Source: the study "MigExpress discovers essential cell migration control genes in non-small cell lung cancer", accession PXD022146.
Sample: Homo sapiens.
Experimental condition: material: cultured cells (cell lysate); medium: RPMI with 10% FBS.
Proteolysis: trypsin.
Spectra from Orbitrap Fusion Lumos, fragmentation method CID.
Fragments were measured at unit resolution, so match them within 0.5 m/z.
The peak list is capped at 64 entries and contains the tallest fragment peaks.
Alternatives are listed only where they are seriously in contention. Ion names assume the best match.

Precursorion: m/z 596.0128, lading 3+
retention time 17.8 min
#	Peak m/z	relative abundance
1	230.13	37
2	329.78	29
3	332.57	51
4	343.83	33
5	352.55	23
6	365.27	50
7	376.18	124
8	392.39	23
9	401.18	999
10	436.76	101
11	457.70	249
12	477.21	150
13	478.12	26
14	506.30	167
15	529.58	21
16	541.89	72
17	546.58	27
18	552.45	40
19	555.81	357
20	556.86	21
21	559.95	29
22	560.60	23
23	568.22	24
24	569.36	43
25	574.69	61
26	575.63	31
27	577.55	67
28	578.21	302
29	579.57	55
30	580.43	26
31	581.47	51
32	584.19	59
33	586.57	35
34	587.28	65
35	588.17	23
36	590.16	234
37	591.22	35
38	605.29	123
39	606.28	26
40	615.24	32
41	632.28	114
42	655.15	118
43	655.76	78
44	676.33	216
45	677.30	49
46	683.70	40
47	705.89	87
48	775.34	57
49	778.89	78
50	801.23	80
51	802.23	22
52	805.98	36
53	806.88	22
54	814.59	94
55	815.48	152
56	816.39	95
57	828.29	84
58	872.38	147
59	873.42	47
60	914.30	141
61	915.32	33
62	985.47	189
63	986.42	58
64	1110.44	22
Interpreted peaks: 376.18 is y1 +K[+229.1629]; 477.21 is y2 +T; 605.29 is y3 +Q; 676.33 is y4 +A; 775.34 is y5 +V; 872.38 is y6 +P; 436.76 is y6(2+); 985.47 is y7 +I; 615.24 is y9(2+) +ED; 801.23 is b5; 401.18 is b5(2+); 914.30 is b6 +I; 457.70 is b6(2+); 506.30 is b7(2+) +P; 1110.44 is b8 +V; 555.81 is b8(2+); 655.15 is b10(2+) +AQ; 705.89 is b11(2+) +T; 587.28 is y3-H2O; 590.16 is p-H2O(3+); 478.12 is y2+i; 588.17 is y3-H2O+i; 677.30 is y4+i; 802.23 is b5+i; 873.42 is y6+i; 915.32 is b6+i; 986.42 is y7+i
Best candidate: [+229.1629]-RNGEDIPVAQTK[+229.1629] - confident, 99%
PTMs: a TMT 6/10/11-plex tag on the N-terminus and a TMT 6/10/11-plex tag on K12; Precursor error: +0.9 ppm; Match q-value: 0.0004; Species: Homo sapiens; Order not shown by the fragments: R1-G3, E4-D5